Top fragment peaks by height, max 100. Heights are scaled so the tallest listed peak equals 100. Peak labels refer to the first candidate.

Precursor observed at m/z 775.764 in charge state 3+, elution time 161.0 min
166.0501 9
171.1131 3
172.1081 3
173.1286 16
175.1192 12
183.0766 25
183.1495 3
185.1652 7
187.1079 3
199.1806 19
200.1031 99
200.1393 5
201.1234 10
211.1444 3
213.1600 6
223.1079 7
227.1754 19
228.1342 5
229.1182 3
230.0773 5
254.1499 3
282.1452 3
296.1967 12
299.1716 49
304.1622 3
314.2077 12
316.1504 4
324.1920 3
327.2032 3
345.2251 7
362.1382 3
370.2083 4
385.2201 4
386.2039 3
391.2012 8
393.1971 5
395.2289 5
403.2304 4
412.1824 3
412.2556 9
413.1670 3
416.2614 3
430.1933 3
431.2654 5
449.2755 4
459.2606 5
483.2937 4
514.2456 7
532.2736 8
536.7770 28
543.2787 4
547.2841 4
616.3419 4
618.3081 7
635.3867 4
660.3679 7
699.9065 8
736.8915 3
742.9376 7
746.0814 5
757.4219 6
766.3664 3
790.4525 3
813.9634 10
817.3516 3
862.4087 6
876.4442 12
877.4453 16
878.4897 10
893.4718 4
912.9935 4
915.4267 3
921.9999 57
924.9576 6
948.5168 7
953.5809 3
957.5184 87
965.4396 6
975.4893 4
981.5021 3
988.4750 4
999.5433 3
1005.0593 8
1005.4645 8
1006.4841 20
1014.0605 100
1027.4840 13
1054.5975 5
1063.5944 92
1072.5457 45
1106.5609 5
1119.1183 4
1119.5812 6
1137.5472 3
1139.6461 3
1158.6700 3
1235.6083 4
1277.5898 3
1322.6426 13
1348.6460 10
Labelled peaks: 403.23 -> y3+ | 532.27 -> y4+ | 660.37 -> y5+ | 635.39 -> y10++ | 699.91 -> y11++ | 757.42 -> y12++ | 813.96 -> y13++ | 878.49 -> y14++ | 922.00 -> y15++ | 957.52 -> y16++ | 1014.06 -> y17++ | 1063.59 -> y18++ | 200.10 -> b2+ | 299.17 -> b3+ | 412.26 -> b4+ | 483.29 -> b5+ | 385.22 -> y3-H2O+ | 386.20 -> y3-NH3+ | 1139.65 -> y9-NH3+ | 912.99 -> y15-H2O++ | 948.52 -> y16-H2O++ | 1005.06 -> y17-H2O++ | 1054.60 -> y18-H2O++ | 1119.12 -> y19-NH3++ | 183.08 -> b2-NH3+ | 282.15 -> b3-NH3+ | 395.23 -> b4-NH3+ | 172.11 -> a2+ | 185.17 -> int VL-CO | 200.14 -> int QV-CO | 201.12 -> int ID-CO | 213.16 -> int VL | 228.13 -> int QV | 229.12 -> int ID
Best hit: AQVLASEIDELRLNLKEQQK
Estimated probability: 99%
Molecular formula: C100H173N29O34; Calculated mass: 2324.2700 Da; Share of listed intensity explained: 59%; Bonds covered: 12 of 19; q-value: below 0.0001; Protein match: non-specific serine/threonine protein kinase (sti, M9PI41); Organism: Drosophila melanogaster

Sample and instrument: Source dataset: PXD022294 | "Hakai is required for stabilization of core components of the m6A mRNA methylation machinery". The sample comes from Drosophila melanogaster. Sample details: strain: S2R+; material: cells; genotype: control knockdown (lacZ dsRNA). Protease for the digest: trypsin. Mass spectrometer Q Exactive Plus, fragmentation HCD.